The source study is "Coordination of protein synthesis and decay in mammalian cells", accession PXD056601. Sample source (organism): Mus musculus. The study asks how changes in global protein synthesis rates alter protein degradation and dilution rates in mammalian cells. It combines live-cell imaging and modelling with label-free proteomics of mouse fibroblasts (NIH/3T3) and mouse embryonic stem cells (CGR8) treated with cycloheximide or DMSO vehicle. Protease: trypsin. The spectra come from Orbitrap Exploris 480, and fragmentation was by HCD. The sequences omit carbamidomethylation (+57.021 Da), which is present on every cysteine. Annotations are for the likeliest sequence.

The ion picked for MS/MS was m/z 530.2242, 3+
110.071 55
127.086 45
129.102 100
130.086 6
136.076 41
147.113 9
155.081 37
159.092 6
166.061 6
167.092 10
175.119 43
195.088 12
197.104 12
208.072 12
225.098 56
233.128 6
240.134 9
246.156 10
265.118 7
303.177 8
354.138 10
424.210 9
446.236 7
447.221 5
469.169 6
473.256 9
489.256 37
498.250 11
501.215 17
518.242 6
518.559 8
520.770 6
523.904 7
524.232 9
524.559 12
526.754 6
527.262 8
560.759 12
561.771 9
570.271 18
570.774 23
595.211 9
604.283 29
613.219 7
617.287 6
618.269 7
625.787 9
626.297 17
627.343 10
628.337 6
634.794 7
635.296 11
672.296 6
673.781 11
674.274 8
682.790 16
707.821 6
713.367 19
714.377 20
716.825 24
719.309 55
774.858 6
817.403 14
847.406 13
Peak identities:
110.07 → immonium H
159.09 → immonium W
175.12 → y(1)
197.10 → a(2)
225.10 → b(2)
303.18 → y(2)
354.14 → b(3)
424.21 → y(6)²⁺
469.17 → b(4)
489.26 → y(3)
501.22 → y(12)³⁺
560.76 → y(9)²⁺
595.21 → b(6)-H2O
604.28 → y(4)
613.22 → b(6)
618.27 → y(10)²⁺
673.78 → y(11)-H2O²⁺
674.27 → y(11)-NH3²⁺
682.79 → y(11)²⁺
719.31 → y(5)
847.41 → y(6)
Hits:
  SHEDGSEKDDWQR (almost certain)
Formula: C64H93N21O27; Monoisotopic mass: 1587.6550 Da; Precursor error: -2.6 ppm; Explained intensity: 41%; Bonds covered: 11 of 12; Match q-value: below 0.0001